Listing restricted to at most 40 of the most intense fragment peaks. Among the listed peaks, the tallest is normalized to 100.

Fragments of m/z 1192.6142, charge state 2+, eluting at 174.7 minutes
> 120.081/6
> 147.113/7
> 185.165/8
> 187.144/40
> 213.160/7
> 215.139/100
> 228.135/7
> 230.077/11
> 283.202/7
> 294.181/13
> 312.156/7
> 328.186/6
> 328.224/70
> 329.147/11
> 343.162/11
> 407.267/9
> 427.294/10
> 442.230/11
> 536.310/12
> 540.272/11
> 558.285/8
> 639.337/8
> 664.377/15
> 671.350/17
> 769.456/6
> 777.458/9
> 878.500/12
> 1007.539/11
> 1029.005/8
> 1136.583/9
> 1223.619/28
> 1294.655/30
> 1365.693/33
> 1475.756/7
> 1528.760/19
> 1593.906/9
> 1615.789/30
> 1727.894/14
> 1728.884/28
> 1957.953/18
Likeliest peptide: TLIVN(deam)NLSYAASEETLQELFK
Match confidence: possible
Lower-ranked matches: TLIVNN(deam)LSYAASEETLQELFK, possible
Protein's organism: Gallus gallus
Fragment annotation for the leading candidate: [(215.139, "b2"), (328.224, "b3"), (187.144, "a2"), (1365.693, "y12"), (1615.789, "y14"), (1294.655, "y11"), (1728.884, "y15"), (1223.619, "y10"), (1528.760, "y13"), (1957.953, "y17"), (294.181, "y2"), (536.310, "y4"), (878.500, "y7"), (442.230, "internal-IVN(deam)N"), (1007.539, "y8"), (230.077, "internal-N(deam)N"), (329.147, "internal-VN(deam)N"), (343.162, "internal-N(deam)NL"), (427.294, "b4"), (777.458, "y6"), (1136.583, "y9"), (407.267, "y3"), (185.165, "internal-IV-CO"), (1029.005, "y18²⁺"), (639.337, "b6-NH3"), (147.113, "y1"), (213.160, "internal-IV"), (228.135, "internal-NL"), (769.456, "b7"), (120.081, "F immonium"), (328.186, "internal-IVN(deam)")]

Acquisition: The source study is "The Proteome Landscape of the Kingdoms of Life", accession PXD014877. The sample: organism: Gallus gallus; fraction: high-pH fraction 7. Enzymatic digestion was performed using trypsin. Instrument = Q Exactive; fragmentation = HCD.